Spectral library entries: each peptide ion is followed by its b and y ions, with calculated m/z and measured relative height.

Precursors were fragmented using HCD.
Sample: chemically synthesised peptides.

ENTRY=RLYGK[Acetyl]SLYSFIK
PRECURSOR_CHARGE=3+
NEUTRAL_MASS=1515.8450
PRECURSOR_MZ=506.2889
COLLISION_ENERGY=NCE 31
M/Z,I(rel) (%),assignment
147.113,16,y1
260.197,17,y2
270.192,8,b2
329.184,3,y5^2+
330.695,8,b5^2+
374.211,17,b6^2+
407.265,12,y3
433.256,12,b3
490.277,23,b4
494.297,41,y4
657.361,100,y5
660.383,39,b5
747.415,44,b6
770.445,30,y6
857.477,53,y7
860.499,15,b7
1257.663,1,b10
$$$$

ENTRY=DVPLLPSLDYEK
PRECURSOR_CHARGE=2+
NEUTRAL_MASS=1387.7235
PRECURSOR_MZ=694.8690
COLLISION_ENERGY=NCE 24
M/Z,I(rel) (%),assignment
215.103,3,b2
312.155,3,b3
425.239,6,b4
482.753,2,y8^2+
538.324,9,b5
587.821,100,y10^2+
851.415,37,y7
964.499,9,y8
1077.583,2,y9
1174.635,7,y10
$$$$

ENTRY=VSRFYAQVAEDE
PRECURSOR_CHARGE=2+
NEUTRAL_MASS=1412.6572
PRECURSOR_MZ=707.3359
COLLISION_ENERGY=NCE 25
M/Z,I(rel) (%),assignment
148.060,20,y1
263.087,99,y2
343.209,6,b3
392.130,26,y3
426.722,23,b7^2+
463.167,35,y4
476.256,40,b8^2+
490.277,4,b4
511.775,32,b9^2+
562.235,18,y5
576.296,12,b10^2+
614.286,3,y10^2+
633.809,19,b11^2+
653.341,22,b5
690.294,10,y6
724.378,25,b6
761.331,6,y7
852.436,63,b7
951.505,100,b8
1022.542,69,b9
1151.584,57,b10
1266.611,12,b11
$$$$

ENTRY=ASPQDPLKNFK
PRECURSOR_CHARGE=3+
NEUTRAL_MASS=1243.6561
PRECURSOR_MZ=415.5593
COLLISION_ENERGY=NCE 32
M/Z,I(rel) (%),assignment
147.113,24,y1
159.076,57,b2
294.181,18,y2
373.732,75,y6^2+
408.224,49,y3
431.245,6,y7^2+
495.274,9,y8^2+
536.319,44,y4
543.801,65,y9^2+
587.317,5,y10^2+
649.403,25,y5
746.456,100,y6
861.483,43,y7
989.541,12,y8
$$$$

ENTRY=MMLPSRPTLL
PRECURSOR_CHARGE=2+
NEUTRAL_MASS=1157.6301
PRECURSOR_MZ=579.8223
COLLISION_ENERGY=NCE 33
M/Z,I(rel) (%),assignment
132.102,3,y1
263.088,39,b2
376.172,5,b3
392.240,10,y7^2+
443.286,2,y4
448.782,2,y8^2+
686.420,6,y6
783.472,100,y7
896.556,26,y8
914.459,1,b8
1027.597,8,y9
$$$$

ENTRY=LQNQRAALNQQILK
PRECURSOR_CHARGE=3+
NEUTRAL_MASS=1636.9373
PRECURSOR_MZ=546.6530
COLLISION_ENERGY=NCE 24
M/Z,I(rel) (%),assignment
147.113,3,y1
242.150,20,b2
260.197,2,y2
356.193,4,b3
391.717,8,b7^2+
448.259,3,b8^2+
501.340,2,y4
577.854,2,y10^2+
629.398,3,y5
633.339,3,b11^2+
641.883,6,y11^2+
689.881,3,b12^2+
698.905,100,y12^2+
743.441,12,y6
746.423,2,b13^2+
762.934,24,y13^2+
782.427,4,b7
856.525,6,y7
927.562,2,y8
$$$$

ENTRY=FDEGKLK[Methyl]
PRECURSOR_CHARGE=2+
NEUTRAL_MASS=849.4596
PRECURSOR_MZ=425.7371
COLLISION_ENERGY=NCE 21
M/Z,I(rel) (%),assignment
161.128,10,y1
263.103,65,b2
274.213,8,y2
294.689,30,y5^2+
352.203,29,y6^2+
392.145,9,b3
402.307,4,y3
449.167,1,b4
459.329,34,y4
577.262,5,b5
588.372,100,y5
690.346,9,b6
703.398,79,y6
$$$$

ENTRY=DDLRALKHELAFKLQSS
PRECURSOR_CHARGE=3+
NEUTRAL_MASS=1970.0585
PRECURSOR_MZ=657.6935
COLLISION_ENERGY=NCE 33
M/Z,I(rel) (%),assignment
106.050,58,y1
193.082,31,y2
286.145,6,b5^2+
321.140,13,y3
434.225,6,y4
475.264,27,b8^2+
500.246,15,b4
539.786,96,b9^2+
562.320,21,y5
580.309,48,y10^2+
596.328,71,b10^2+
631.846,56,b11^2+
684.367,29,b6
705.380,100,b12^2+
709.388,29,y6
769.428,35,b13^2+
780.425,48,y7
812.462,79,b7
814.468,10,y14^2+
825.970,35,b14^2+
889.999,13,b15^2+
893.509,35,y8
1022.552,19,y9
$$$$

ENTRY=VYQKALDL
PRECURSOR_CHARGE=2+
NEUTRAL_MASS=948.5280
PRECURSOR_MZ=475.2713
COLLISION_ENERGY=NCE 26
M/Z,I(rel) (%),assignment
132.102,44,y1
247.129,28,y2
263.139,39,b2
344.205,3,y6^2+
391.198,8,b3
409.724,14,b7^2+
425.737,22,y7^2+
559.345,38,y5
590.330,12,b5
687.404,100,y6
703.414,14,b6
818.441,57,b7
850.467,68,y7
$$$$

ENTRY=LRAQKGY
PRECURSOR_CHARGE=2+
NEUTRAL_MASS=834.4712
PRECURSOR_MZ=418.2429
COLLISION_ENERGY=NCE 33
M/Z,I(rel) (%),assignment
182.081,100,y1
239.103,36,y2
270.192,15,b2
327.706,40,b6^2+
341.230,14,b3
361.701,1,y6^2+
367.198,14,y3
469.288,48,b4
495.256,3,y4
566.293,3,y5
597.383,53,b5
654.405,17,b6
$$$$

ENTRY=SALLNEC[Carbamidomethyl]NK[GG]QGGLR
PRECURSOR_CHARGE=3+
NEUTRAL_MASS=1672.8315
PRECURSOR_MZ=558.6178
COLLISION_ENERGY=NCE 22
M/Z,I(rel) (%),assignment
159.076,22,b2
175.119,3,y1
265.656,2,y5^2+
272.160,33,b3
345.224,3,y3
385.245,9,b4
386.725,5,y6^2+
402.246,19,y4
443.746,3,y7^2+
499.287,2,b5
523.762,11,y8^2+
530.305,20,y5
572.774,5,b9^2+
588.283,17,y9^2+
636.804,13,b10^2+
645.304,86,y10^2+
701.846,100,y11^2+
750.367,5,b13^2+
758.388,88,y12^2+
772.442,3,y6
793.907,4,y13^2+
886.485,3,y7
902.404,2,b8
1046.516,3,y8
$$$$

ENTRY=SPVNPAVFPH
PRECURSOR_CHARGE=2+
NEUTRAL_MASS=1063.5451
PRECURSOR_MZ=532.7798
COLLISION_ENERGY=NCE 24
M/Z,I(rel) (%),assignment
156.077,16,y1
185.092,22,b2
253.130,47,y2
284.160,34,b3
334.182,15,y6^2+
391.203,7,y7^2+
398.203,67,b4
400.198,29,y3
440.737,4,y8^2+
489.264,30,y9^2+
495.256,3,b5
499.266,7,y4
566.293,4,b6
570.303,7,y5
665.362,14,b7
667.356,100,y6
781.399,42,y7
812.430,13,b8
880.468,14,y8
909.483,3,b9
$$$$

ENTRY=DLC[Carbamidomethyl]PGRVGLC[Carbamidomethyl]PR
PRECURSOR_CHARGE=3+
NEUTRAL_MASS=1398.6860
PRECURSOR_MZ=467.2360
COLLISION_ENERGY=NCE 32
M/Z,I(rel) (%),assignment
175.119,3,y1
229.118,6,b2
272.172,3,y2
389.149,3,b3
432.202,2,y3
457.753,6,y8^2+
506.279,100,y9^2+
545.286,1,y4
586.295,59,y10^2+
602.308,4,y5
642.837,1,y11^2+
701.376,5,y6
$$$$